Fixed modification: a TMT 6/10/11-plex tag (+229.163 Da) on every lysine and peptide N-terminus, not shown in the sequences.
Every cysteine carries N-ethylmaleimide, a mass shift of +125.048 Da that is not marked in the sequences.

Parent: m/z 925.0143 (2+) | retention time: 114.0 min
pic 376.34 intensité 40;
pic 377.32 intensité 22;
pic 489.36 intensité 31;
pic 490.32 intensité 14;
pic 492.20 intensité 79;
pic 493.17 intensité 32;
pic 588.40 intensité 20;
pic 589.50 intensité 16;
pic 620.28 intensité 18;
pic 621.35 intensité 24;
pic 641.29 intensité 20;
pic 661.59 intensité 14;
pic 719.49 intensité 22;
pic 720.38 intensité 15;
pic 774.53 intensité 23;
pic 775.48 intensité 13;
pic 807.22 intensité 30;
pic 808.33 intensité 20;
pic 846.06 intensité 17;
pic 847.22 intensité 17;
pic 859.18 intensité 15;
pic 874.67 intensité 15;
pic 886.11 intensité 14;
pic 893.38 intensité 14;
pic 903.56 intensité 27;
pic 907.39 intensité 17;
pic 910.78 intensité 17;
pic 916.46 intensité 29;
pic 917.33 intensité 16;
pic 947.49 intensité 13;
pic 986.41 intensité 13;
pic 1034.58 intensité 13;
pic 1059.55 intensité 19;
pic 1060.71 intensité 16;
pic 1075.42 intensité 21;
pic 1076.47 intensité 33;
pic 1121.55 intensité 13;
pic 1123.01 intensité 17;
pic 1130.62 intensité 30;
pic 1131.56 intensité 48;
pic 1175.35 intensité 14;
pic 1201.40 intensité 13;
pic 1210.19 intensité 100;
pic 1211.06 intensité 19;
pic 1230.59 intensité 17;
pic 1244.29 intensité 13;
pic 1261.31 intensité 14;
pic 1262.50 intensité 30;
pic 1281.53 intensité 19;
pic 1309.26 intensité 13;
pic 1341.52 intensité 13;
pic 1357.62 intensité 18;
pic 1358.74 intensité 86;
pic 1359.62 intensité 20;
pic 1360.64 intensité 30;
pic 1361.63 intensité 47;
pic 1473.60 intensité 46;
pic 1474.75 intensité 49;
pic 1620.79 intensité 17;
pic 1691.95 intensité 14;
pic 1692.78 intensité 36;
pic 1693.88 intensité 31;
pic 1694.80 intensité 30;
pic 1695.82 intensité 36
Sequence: FDQVCQWVLK
Certainty: very high
PTMs: only the fixed ones | Formula: C81[13C]8H135N17[15N]2O21S | Theoretical neutral mass: 1848.0010 Da | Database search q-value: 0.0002 | Protein match: Serine/threonine-protein kinase mTOR (Mtor, Q9JLN9) | Location: 370-379 | Taxon: Mus musculus | Precursor neutral mass: 1848.014 Da | Residues whose order the peaks leave open: F1-D2
Peak assignments:
376.34  y1
489.36  y2
588.40  y3
774.53  y4
1130.62  y6
1357.62  y8
492.20  b2
620.28  b3
719.49  b4
947.49  b5
1075.42  b6
1360.64  b8
1473.60  b9
490.32  y2 iso1
493.17  b2 iso1
775.48  y4 iso1
1474.75  b9 iso1

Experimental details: Biological source: Mus musculus. Enzyme: trypsin. Instrument = LTQ Orbitrap Velos; fragmentation = CID. Fragment m/z values are accurate only to about 0.5.